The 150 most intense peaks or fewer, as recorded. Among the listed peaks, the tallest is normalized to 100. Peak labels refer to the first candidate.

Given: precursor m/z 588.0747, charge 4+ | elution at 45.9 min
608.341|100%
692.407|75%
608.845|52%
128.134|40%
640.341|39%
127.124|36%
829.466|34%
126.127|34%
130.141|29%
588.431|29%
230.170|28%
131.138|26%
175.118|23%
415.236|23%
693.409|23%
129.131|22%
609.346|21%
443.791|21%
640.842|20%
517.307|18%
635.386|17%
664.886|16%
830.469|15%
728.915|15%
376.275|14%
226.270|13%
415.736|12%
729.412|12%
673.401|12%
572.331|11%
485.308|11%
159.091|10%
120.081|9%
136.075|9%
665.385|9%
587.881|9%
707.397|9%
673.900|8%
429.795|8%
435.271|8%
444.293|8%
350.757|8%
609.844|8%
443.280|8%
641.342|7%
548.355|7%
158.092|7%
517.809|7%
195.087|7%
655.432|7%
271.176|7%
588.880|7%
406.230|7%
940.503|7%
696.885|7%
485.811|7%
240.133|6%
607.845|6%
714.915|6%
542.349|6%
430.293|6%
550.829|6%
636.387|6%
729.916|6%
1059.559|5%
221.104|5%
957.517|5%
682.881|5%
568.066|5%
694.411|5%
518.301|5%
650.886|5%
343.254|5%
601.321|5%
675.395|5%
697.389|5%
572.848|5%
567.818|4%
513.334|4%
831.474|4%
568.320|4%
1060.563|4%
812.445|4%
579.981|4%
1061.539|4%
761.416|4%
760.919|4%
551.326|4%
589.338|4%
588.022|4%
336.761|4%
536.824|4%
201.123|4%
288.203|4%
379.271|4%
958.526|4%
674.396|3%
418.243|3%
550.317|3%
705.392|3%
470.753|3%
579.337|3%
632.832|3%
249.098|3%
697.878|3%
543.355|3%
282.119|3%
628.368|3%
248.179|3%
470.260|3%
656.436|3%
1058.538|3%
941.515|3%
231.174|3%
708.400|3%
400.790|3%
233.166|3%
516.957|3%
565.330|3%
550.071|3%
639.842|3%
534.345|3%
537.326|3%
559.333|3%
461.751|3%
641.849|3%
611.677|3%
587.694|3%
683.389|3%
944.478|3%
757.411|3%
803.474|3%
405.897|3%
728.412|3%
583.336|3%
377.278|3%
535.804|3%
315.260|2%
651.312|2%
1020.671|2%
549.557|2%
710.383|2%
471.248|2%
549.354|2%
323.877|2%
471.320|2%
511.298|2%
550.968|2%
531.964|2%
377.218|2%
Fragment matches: 175.118 is y1 +R | 288.203 is y2 +L | 435.271 is y3 +F | 548.355 is y4 +L | 635.386 is y5 +S | 692.407 is y6 +G | 829.466 is y7 +H | 415.236 is y7(2+) | 957.517 is y8 +Q | 535.804 is y9(2+) +L | 343.254 is b1 +(+229.16)-L | 350.757 is b2(2+) +K(+229.16) | 379.271 is b3(2+) +G | 443.791 is b4(2+) +E | 517.307 is b5(2+) +M(+15.99) | 640.341 is b7(2+) +MD | 696.885 is b8(2+) +L | 760.919 is b9(2+) +Q | 601.321 is b12(3+) +HGS | 158.092 is y1-NH3 | 271.176 is y2-NH3 | 418.243 is y3-NH3 | 812.445 is y7-NH3 | 406.230 is y7-H2O(2+) | 940.503 is y8-NH3 | 470.260 is y8-H2O(2+) | 470.753 is y8-NH3(2+) | 315.260 is a1 | 195.087 is int HG | 201.123 is int SL | 282.119 is int HGS | 120.081 is imm. F | 230.170 is cleaved tag | 126.127 is tag reporter | 127.124 is tag reporter | 128.134 is tag reporter | 129.131 is tag reporter | 130.141 is tag reporter | 131.138 is tag reporter | 231.174 is cleaved tag M+1 | 415.736 is y7(2+) M+1 | 444.293 is b4(2+) M+1 | 517.809 is b5(2+) M+1 | 549.354 is y4 M+1 | 636.387 is y5 M+1 | 640.842 is b7(2+) M+1 | 641.342 is b7(2+) M+2 | 693.409 is y6 M+1 | 694.411 is y6 M+2 | 697.389 is b8(2+) M+1 | 761.416 is b9(2+) M+1 | 830.469 is y7 M+1 | 831.474 is y7 M+2 | 958.526 is y8 M+1
ID: (+229.16)-LK(+229.16)GEM(+15.99)MDLQHGSLFLR [90%] or (+229.16)-LK(+229.16)GEMM(+15.99)DLQHGSLFLR [10%]
PTMs: a TMT 6/10/11-plex tag on the N-terminus, a TMT 6/10/11-plex tag on K2 and oxidation on M5; Calculated mass: 2348.2750 Da; Precursor error: -2.3 ppm; Backbone bonds with an ion: 14 of 15; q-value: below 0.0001; From protein: L-lactate dehydrogenase A chain (LDHA, P00338); Residues: 58-73; Organism: Homo sapiens; Measured neutral mass: 2348.270 Da

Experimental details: This one is from Homo sapiens. Conditions of this sample: strain: SaOS-2; material: osteosarcoma cells; tmt mix: MST4 overexpression and empty vector control, three replicates each. The enzyme used for digestion was trypsin. Instrument: Orbitrap Fusion, HCD.